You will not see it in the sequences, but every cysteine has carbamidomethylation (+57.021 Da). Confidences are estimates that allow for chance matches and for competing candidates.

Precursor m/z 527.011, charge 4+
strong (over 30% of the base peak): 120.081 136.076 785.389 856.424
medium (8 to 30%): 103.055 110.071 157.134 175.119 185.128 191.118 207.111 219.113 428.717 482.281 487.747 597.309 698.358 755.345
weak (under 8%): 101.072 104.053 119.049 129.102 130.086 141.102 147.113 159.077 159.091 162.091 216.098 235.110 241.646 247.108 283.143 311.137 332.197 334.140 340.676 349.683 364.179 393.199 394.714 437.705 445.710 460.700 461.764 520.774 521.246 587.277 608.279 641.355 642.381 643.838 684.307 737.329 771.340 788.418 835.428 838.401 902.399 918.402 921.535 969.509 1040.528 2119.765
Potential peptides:
* FSPHSQAYFALASTDGHLR [99%]
Elemental formula: C95H137N27O28
Intensity explained: 82%
Protein: WD repeat-containing protein 43 (WDR43, Q15061)
Protein positions: 21-39
Organism: Homo sapiens
Observed mass: 2104.015 Da
Peak labels: 175.119 = y1+ | 482.281 = y4+ | 241.646 = y4++ | 597.309 = y5+ | 698.358 = y6+ | 349.683 = y6++ | 785.389 = y7+ | 393.199 = y7++ | 856.424 = y8+ | 428.717 = y8++ | 969.509 = y9+ | 520.774 = y10++ | 235.110 = b2+ | 684.307 = b6+ | 755.345 = b7+ | 918.402 = b8+ | 340.676 = y6-H2O++ | 334.140 = b6-NH3++ | 737.329 = b7-H2O+ | 207.111 = a2+ | 157.134 = internal AL-CO | 159.077 = internal AS | 185.128 = internal AL | 191.118 = internal FA-CO | 216.098 = internal SQ | 219.113 = internal FA | 283.143 = internal YF-CO | 311.137 = internal YF | 332.197 = internal FAL | 521.246 = internal PHSQA | 101.072 = immonium Q | 110.071 = immonium H | 120.081 = immonium F | 136.076 = immonium Y

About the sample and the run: The sample under study is from Homo sapiens. Recorded for this sample: material: cultured cells; method: SILAC triplex (light, medium, heavy), Q Exactive HCD DDA; mixed cell types: embryonic stem cells, embryonic stem cell-derived MSC, bone marrow-derived MSC; extract: chromatin-bound protein fraction; fraction: 8. Precursors were fragmented using HCD.